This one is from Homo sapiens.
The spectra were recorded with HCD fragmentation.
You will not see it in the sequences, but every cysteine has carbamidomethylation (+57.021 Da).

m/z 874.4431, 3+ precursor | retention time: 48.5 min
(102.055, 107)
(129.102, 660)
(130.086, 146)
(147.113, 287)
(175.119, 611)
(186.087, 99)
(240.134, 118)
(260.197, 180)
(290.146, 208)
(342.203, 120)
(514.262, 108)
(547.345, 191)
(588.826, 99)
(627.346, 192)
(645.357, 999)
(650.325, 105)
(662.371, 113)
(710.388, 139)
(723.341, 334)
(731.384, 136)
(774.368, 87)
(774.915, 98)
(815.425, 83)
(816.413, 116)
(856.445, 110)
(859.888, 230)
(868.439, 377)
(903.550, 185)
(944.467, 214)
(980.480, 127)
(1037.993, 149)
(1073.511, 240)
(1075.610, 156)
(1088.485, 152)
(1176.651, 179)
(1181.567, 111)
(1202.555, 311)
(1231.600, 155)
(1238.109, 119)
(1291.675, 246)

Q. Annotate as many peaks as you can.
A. 147.113 -> y1 +K | 260.197 -> y2 +L | 547.345 -> y5 +SSL | 662.371 -> y6 +D | 903.550 -> y8 +LK | 1176.651 -> y11 +TGD | 588.826 -> y11^2 | 1291.675 -> y12 +D | 710.388 -> y13^2 +K | 774.915 -> y14^2 +E | 514.262 -> b4 | 627.346 -> b5 +I | 815.425 -> b7 +ST | 944.467 -> b8 +E | 1073.511 -> b9 +E | 1202.555 -> b10 +E | 723.341 -> b12^2 +KD | 859.888 -> b15^2 +TGD | 980.480 -> b17^2 +LK | 1037.993 -> b18^2 +D | 1181.567 -> b21^2 +SSL | 1238.109 -> b22^2 +L | 129.102 -> y1-18 | 130.086 -> y1-17 | 868.439 -> precursor-18^3 | 102.055 -> E immonium

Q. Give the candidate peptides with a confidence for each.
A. RDIEISTEEEKDTGDLKDSSLLK
Confidence: 99%

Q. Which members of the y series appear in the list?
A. y1, y2, y5, y6, y8, y11, y12, y13 and y14.